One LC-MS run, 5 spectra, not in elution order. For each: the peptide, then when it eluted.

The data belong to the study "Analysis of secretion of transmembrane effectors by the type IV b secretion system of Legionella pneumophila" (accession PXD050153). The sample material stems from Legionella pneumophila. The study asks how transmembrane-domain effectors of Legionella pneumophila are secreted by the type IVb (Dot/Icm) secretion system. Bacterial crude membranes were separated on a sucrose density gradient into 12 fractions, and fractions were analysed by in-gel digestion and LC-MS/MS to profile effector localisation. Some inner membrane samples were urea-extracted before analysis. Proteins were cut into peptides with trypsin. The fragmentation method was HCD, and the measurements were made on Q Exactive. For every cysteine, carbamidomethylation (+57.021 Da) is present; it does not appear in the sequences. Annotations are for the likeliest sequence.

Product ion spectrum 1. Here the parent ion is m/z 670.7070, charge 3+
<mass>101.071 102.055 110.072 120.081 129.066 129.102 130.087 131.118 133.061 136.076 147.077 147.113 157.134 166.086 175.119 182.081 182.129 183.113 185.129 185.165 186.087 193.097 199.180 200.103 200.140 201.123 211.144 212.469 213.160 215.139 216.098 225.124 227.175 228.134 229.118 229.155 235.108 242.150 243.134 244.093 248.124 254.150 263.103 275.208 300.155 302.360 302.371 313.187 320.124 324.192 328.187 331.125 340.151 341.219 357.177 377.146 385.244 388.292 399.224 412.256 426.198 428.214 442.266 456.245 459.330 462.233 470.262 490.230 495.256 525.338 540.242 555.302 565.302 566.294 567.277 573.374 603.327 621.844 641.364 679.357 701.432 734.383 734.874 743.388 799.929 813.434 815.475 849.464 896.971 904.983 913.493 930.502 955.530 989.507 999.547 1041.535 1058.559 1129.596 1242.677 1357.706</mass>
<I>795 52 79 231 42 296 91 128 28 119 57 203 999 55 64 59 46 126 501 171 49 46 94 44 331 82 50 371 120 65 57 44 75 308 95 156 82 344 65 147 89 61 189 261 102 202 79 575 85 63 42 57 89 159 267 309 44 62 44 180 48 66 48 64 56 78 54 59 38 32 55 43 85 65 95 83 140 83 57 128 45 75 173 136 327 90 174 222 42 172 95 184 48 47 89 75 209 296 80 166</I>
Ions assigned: 147.113 -> y1 +K, 275.208 -> y2 +K, 388.292 -> y3 +I, 459.330 -> y4 +A, 573.374 -> y5 +N, 701.432 -> y6 +Q, 815.475 -> y7 +N, 930.502 -> y8 +D, 1058.559 -> y9 +Q, 1129.596 -> y10 +A, 565.302 -> y10 2+, 1242.677 -> y11 +L, 621.844 -> y11 2+, 1357.706 -> y12 +D, 679.357 -> y12 2+, 743.388 -> y13 2+ +Q, 799.929 -> y14 2+ +L, 849.464 -> y15 2+ +V, 913.493 -> y16 2+ +Q, 185.129 -> b2 +AL, 313.187 -> b3 +Q, 412.256 -> b4 +V, 525.338 -> b5 +L, 129.102 -> y1-H2O, 130.087 -> y1-NH3, 1041.535 -> y9-NH3, 734.383 -> y13-H2O 2+, 734.874 -> y13-NH3 2+, 904.983 -> y16-NH3 2+, 157.134 -> a2, 185.165 -> int VL-CO, 186.087 -> int NA, 200.103 -> int AQ, 200.140 -> int QV-CO, 201.123 -> int DL-CO, 213.160 -> int VL, 216.098 -> int QD-CO, 228.134 -> int QV, 229.118 -> int DL, 242.150 -> int LQ, 244.093 -> int QD, 300.155 -> int DLA, 341.219 -> int LQV, 357.177 -> int LQD, 428.214 -> int QDLA, 456.245 -> int VLQD, 470.262 -> int LQDL, 101.071 -> Q immonium
Potential peptides:
1. ALQVLQDLAQDNQNAIKK (prob. 99%)
Eluted at 34.7 min

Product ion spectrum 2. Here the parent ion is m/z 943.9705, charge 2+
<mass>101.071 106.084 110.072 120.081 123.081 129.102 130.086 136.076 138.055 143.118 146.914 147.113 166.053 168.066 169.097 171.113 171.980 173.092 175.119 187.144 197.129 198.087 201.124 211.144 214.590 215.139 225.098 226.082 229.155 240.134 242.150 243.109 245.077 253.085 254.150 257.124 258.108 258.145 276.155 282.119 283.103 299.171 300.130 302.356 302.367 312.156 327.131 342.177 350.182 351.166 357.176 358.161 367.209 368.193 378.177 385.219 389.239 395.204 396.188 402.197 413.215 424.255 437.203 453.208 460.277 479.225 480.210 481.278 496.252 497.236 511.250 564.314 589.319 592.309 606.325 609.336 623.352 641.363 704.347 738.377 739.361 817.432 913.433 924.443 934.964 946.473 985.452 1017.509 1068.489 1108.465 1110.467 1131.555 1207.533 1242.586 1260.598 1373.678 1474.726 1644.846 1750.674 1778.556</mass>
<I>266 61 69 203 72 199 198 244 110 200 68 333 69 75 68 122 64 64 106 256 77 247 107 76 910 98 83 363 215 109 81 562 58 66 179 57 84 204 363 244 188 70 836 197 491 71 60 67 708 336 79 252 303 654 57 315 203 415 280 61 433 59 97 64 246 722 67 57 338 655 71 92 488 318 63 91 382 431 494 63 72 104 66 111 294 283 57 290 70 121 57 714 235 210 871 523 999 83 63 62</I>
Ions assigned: 147.113 -> y1 +K, 276.155 -> y2 +E, 389.239 -> y3 +I, 460.277 -> y4 +A, 589.319 -> y5 +E, 704.347 -> y6 +D, 817.432 -> y7 +I, 946.473 -> y8 +E, 1017.509 -> y9 +A, 1131.555 -> y10 +N, 1260.598 -> y11 +E, 1373.678 -> y12 +I, 1474.726 -> y13 +T, 1644.846 -> y15 +GI, 243.109 -> b2 +QN, 300.130 -> b3 +G, 413.215 -> b4 +I, 129.102 -> y1-H2O, 130.086 -> y1-NH3, 258.145 -> y2-H2O, 1242.586 -> y11-H2O, 225.098 -> b2-H2O, 226.082 -> b2-NH3, 282.119 -> b3-H2O, 283.103 -> b3-NH3, 395.204 -> b4-H2O, 396.188 -> b4-NH3, 496.252 -> b5-H2O, 497.236 -> b5-NH3, 609.336 -> b6-H2O, 738.377 -> b7-H2O, 739.361 -> b7-NH3, 924.443 -> b9-NH3, 101.071 -> a1, 385.219 -> a4, 934.964 -> precursor-H2O 2+, 143.118 -> int GI-CO, 171.113 -> int GI, 187.144 -> int IT-CO, 197.129 -> int IT-H2O, 215.139 -> int IT, 245.077 -> int DE, 357.176 -> int IEN, 358.161 -> int EID
Potential peptides:
1. QNGITIENAEIDEAIEK (prob. 99%)
Eluted at 34.5 min

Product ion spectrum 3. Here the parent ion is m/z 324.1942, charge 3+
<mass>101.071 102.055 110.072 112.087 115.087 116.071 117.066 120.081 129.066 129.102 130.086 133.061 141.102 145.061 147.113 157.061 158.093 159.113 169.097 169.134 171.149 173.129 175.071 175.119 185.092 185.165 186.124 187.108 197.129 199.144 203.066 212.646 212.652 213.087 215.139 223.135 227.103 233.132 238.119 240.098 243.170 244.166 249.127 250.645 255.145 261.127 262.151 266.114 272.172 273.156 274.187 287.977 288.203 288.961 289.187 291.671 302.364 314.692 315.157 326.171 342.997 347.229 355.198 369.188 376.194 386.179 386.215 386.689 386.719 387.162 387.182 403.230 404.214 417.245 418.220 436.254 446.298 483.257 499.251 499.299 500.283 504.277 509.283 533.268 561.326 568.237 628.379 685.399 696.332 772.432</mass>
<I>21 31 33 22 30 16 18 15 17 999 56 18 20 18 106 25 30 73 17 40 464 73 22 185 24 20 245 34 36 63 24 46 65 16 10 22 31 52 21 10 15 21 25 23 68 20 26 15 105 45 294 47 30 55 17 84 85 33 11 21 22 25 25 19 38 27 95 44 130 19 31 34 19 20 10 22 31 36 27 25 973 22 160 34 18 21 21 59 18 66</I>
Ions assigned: 175.119 -> y1 +R, 274.187 -> y2 +V, 403.230 -> y3 +E, 500.283 -> y4 +P, 250.645 -> y4 2+, 628.379 -> y5 +K, 314.692 -> y5 2+, 685.399 -> y6 +G, 772.432 -> y7 +S, 386.719 -> y7 2+, 436.254 -> y8 2+ +V, 199.144 -> b2 +VV, 158.093 -> y1-NH3, 483.257 -> y4-NH3, 171.149 -> a2, 255.145 -> int SGK-H2O, 273.156 -> int SGK, 326.171 -> int PEV, 355.198 -> int KPE, 102.055 -> E immonium, 112.087 -> R-NH3 immonium
Potential peptides:
1. VVSGKPEVR (prob. 99%)
Eluted at 8.1 min

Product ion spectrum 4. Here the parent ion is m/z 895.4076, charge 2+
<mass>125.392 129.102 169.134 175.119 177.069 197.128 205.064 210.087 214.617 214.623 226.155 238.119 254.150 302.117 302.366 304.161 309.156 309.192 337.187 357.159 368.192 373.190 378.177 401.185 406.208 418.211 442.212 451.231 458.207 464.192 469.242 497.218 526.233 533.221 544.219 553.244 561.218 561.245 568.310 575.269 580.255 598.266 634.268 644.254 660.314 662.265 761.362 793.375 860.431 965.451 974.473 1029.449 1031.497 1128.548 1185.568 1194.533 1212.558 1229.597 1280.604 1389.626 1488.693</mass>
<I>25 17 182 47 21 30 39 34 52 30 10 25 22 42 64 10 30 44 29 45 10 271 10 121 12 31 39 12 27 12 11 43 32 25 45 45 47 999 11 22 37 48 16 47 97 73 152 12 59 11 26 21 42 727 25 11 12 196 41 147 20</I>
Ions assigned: 175.119 -> y1 +R, 304.161 -> y2 +E, 464.192 -> y3 +C, 561.245 -> y4 +P, 660.314 -> y5 +V, 761.362 -> y6 +T, 860.431 -> y7 +V, 974.473 -> y8 +N, 1031.497 -> y9 +G, 1128.548 -> y10 +P, 1229.597 -> y11 +T, 1389.626 -> y12 +C, 1488.693 -> y13 +V, 793.375 -> y14 2+ +P, 205.064 -> b2 +M(+15.99)G, 302.117 -> b3 +P, 401.185 -> b4 +V, 561.218 -> b5 +C, 662.265 -> b6 +T, 1029.449 -> b10, 544.219 -> y4-NH3, 238.119 -> b3-CH4SO, 337.187 -> b4-CH4SO, 497.218 -> b5-CH4SO, 598.266 -> b6-CH4SO, 644.254 -> b6-H2O, 965.451 -> b10-CH4SO, 177.069 -> a2, 373.190 -> a4, 533.221 -> a5, 634.268 -> a6, 169.134 -> int PV-CO, 197.128 -> int PV, 254.150 -> int GPV, 357.159 -> int PVC, 368.192 -> int PGNV, 458.207 -> int PVCT, 469.242 -> int PGNVT, 568.310 -> int PGNVTV
Potential peptides:
1. M(+15.99)GPVCTPGNVTVPCER (prob. 99%)
Eluted at 23.4 min

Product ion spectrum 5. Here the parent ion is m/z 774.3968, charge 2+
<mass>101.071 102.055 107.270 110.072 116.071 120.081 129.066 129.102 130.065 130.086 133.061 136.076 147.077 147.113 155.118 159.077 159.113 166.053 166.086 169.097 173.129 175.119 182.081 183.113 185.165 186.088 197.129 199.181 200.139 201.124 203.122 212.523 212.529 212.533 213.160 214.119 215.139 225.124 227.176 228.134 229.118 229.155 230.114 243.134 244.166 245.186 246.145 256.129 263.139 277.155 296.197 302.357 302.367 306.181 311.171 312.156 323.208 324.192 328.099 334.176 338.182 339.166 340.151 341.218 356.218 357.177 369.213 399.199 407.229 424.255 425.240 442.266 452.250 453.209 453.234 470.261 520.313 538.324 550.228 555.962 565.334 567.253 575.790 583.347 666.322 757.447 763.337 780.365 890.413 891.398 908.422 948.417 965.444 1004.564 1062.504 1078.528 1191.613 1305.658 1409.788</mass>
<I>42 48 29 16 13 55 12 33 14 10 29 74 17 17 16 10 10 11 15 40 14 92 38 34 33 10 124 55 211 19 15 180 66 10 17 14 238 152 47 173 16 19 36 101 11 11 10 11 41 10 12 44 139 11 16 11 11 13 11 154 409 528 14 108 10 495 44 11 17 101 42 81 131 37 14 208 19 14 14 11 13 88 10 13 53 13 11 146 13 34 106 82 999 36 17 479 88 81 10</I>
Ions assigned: 175.119 -> y1 +R, 338.182 -> y2 +Y, 453.209 -> y3 +D, 567.253 -> y4 +N, 666.322 -> y5 +V, 780.365 -> y6 +N, 908.422 -> y7 +Q, 965.444 -> y8 +G, 1078.528 -> y9 +L, 1191.613 -> y10 +L, 1305.658 -> y11 +N, 243.134 -> b2 +EI, 357.177 -> b3 +N, 470.261 -> b4 +L, 583.347 -> b5 +L, 550.228 -> y4-NH3, 763.337 -> y6-NH3, 890.413 -> y7-H2O, 891.398 -> y7-NH3, 948.417 -> y8-NH3, 225.124 -> b2-H2O, 339.166 -> b3-H2O, 340.151 -> b3-NH3, 452.250 -> b4-H2O, 453.234 -> b4-NH3, 565.334 -> b5-H2O, 102.055 -> a1, 215.139 -> a2, 442.266 -> a4, 186.088 -> int GQ, 199.181 -> int LL-CO, 200.139 -> int IN-CO, 214.119 -> int NV, 227.176 -> int LL, 228.134 -> int IN, 341.218 -> int INL, 399.199 -> int GQNV, 101.071 -> Q immonium, 136.076 -> Y immonium
Potential peptides:
1. EINLLGQNVNDYR (prob. 99%)
Eluted at 34.2 min